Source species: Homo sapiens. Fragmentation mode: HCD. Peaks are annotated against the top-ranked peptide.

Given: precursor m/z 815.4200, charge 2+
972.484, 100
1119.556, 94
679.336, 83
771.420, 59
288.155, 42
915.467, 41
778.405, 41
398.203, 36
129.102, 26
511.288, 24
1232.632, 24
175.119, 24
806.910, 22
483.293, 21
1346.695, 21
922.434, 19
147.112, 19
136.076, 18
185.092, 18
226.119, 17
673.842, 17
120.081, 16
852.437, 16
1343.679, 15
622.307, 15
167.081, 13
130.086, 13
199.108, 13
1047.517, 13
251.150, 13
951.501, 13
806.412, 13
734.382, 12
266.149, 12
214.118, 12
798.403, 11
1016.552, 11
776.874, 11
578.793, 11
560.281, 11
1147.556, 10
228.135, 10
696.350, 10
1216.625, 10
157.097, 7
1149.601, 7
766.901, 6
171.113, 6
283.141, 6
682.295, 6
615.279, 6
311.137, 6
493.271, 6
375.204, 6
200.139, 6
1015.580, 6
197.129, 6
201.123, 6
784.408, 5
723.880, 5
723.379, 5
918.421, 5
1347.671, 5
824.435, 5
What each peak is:
175.119  y1
679.336  y7
778.405  y8
915.467  y9
972.484  y10
1119.556  y11
560.281  y11 2+
1232.632  y12
1346.695  y13
673.842  y13 2+
723.379  y14 2+
766.901  y15 2+
185.092  b2
398.203  b4
511.288  b5
852.437  b8
951.501  b9
167.081  b2-H2O
266.149  b3-H2O
493.271  b5-H2O
157.097  a2
483.293  a5
806.412  precursor-H2O 2+
806.910  precursor-NH3 2+
200.139  int. NL-CO
214.118  int. VN
228.135  int. NL
375.204  int. NLF
120.081  imm. F
723.880  y14 2+ 13C
Candidates:
1) PSVNLFGHVGSTTASR | 99%
Modifications: none
Monoisotopic mass: 1628.8271 Da
Precursor mass error: -1.0 ppm
Explained intensity: 62%
Bond coverage: 10 of 15
Taxon: Homo sapiens
Neutral mass: 1628.825 Da